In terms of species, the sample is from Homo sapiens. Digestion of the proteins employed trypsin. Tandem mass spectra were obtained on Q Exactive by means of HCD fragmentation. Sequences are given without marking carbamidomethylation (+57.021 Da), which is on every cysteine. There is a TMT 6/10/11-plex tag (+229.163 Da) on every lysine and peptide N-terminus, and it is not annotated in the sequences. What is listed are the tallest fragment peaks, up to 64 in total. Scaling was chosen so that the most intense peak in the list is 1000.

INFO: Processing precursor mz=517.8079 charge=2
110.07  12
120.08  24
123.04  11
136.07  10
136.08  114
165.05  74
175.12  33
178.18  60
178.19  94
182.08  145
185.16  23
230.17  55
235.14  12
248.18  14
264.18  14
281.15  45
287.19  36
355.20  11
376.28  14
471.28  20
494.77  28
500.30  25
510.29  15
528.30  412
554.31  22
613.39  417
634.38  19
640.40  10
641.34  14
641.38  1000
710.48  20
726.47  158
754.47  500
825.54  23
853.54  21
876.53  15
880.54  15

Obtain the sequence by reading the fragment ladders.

The 2+ precursor ion, m/z 517.8079, has neutral mass 1033.601 Da.

Starting from a proton (1.007), the b series reads from the N-terminus:
b1 287.19: +286.18 = G with the terminal +229.16
b3 471.28: +184.09 = a gap that could be P + S
b4 528.30: +57.02 = G
b5 641.38: +113.08 = L/I
b6 754.47: +113.09 = L/I
b7 853.54: +99.07 = V
Interval from the last b ion to the full peptide (MH+ less H2O): 163.06 = Y

Result: G[184.09 Da]GLLVY, incomplete where a mass is shown. L stands for leucine or isoleucine, which have the same mass.

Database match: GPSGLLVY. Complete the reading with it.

PS weighs 184.085, for the gap of 184.09.
Peptide mass: 1033.601 Da (calculated).

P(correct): 99%
Annotation: 182.08 y1, 281.15 y2, 287.19 b1, 471.28 b3, 528.30 b4, 641.38 b5, 754.47 b6, 853.54 b7, 510.29 b4-H2O, 500.30 a4, 613.39 a5, 726.47 a6, 825.54 a7, 355.20 internal-PSGL, 136.08 Y immonium, 230.17 intact tag